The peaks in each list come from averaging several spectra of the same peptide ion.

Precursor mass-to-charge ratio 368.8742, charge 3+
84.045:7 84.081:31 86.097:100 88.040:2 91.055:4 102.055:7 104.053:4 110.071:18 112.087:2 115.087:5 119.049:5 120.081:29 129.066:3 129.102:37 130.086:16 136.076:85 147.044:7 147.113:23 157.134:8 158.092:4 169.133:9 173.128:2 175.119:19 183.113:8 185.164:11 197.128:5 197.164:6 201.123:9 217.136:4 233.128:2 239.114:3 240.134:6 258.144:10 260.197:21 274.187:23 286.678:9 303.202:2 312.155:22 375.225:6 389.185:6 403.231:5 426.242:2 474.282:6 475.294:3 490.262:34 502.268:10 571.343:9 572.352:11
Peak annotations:
ion	m/z
y1	175.119
y2	274.187
y3	403.231
y4	490.262
b2	258.144
b3	389.185
b4	502.268
y1-17	158.092
b2-18	240.134
imm. E-18	84.045
imm. K-17	84.081
imm. L/I	86.097
imm. E	102.055
imm. M	104.053
imm. R-17	112.087
Likeliest peptide: KEMIISEVR
Reliability: confident, 99%
Formula: C47H85N13O15S; Calculated monoisotopic mass: 1103.6009 Da; Share of listed intensity explained: 41%; Bonds covered: 7 of 8; Protein match: Chaperone SurA (surA, P0ABZ6); Residues: 134-142; Protein's organism: Escherichia coli; Order not fixed by the main ion series: K1-E2

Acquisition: The analysed material came from Escherichia coli. Fragmented using HCD.